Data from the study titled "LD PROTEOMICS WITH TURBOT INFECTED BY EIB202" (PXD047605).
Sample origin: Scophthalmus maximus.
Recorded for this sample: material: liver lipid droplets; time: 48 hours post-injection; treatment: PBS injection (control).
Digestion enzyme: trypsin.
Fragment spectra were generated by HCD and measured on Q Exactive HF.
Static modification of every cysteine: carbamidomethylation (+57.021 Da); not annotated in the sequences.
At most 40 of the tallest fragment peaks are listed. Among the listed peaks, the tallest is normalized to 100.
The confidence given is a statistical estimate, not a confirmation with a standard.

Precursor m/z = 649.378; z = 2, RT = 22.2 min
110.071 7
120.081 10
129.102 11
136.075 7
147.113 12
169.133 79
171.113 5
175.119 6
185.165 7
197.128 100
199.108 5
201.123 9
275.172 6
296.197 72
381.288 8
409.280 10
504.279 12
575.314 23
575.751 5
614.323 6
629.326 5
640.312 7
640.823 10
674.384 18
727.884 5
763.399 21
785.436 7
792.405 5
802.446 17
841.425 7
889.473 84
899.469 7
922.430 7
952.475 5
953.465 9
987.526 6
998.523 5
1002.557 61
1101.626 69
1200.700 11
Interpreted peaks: y1-H2O at 129.102, y1 at 147.113, a2 at 169.133, int VA at 171.113, b2 at 197.128, y2-NH3 at 201.123, y3 at 275.172, b3 at 296.197, a4 at 381.288, b4 at 409.280, y5 at 504.279, y6 at 575.314, y7 at 674.384, y8 at 802.446, y9 at 889.473, y10 at 1002.557, y11 at 1101.626, y12 at 1200.700
Best candidate: PVVISQVATQGAK
ID confidence: 0.99
Mods: none
Elemental formula: C57H100N16O18
Measured neutral mass: 1296.741 Da